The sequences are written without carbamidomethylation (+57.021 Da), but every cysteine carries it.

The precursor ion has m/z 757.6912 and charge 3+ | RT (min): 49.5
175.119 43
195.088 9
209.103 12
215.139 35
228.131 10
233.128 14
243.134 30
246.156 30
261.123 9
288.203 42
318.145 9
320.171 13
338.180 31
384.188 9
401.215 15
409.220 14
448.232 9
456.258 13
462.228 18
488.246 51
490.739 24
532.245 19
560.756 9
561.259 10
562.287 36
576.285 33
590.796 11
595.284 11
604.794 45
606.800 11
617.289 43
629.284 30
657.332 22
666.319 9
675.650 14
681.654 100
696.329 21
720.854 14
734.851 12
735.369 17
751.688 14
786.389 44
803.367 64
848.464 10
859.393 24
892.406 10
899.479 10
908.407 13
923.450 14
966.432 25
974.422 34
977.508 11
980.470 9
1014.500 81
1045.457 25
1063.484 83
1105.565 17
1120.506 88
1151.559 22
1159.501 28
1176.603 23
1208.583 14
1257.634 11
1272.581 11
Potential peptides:
#1 LDARPQAFDHGPYWESPER - very high
Explained intensity: 56% | Protein match: Tryptophan halogenase (MXAN_1285, Q1DCT1) | Species: Myxococcus xanthus | Neutral mass: 2270.052 Da
Matched peaks: 681.654 -> y17³⁺ | 1120.506 -> y9 | 1063.484 -> y8 | 1014.500 -> b9 | 803.367 -> y6 | 488.246 -> y4 | 604.794 -> b11²⁺ | 617.289 -> y5 | 175.119 -> y1 | 576.285 -> b10²⁺ | 629.284 -> y10²⁺ | 966.432 -> y7 | 1151.559 -> b10 | 532.245 -> y8²⁺ | 401.215 -> y3 | 1208.583 -> b11 | 233.128 -> int(PY-CO) | 751.688 -> precursor-H2O³⁺ | 908.407 -> y15²⁺ | 456.258 -> b4 | 734.851 -> b13²⁺ | 561.259 -> y9²⁺ isotope | 892.406 -> b15²⁺ | 899.479 -> b8 | 261.123 -> int(PY) | 560.756 -> y9²⁺ | 195.088 -> int(HG) | 384.188 -> y3-NH3 | 318.145 -> int(GPY)
Likely co-fragmented peptide: ELLNADYTYADAR [z=2] - 243.134 -> b2 | 246.156 -> y2 | 595.284 -> y5 | 696.329 -> y6 | 859.393 -> y7 | 974.422 -> y8 | 1045.457 -> y9 | 1159.501 -> y10 | 1272.581 -> y11

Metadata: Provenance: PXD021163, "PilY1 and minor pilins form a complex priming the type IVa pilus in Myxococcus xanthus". The sample under study is from Myxococcus xanthus DK 1622. enzyme=trypsin. Instrument: Q Exactive.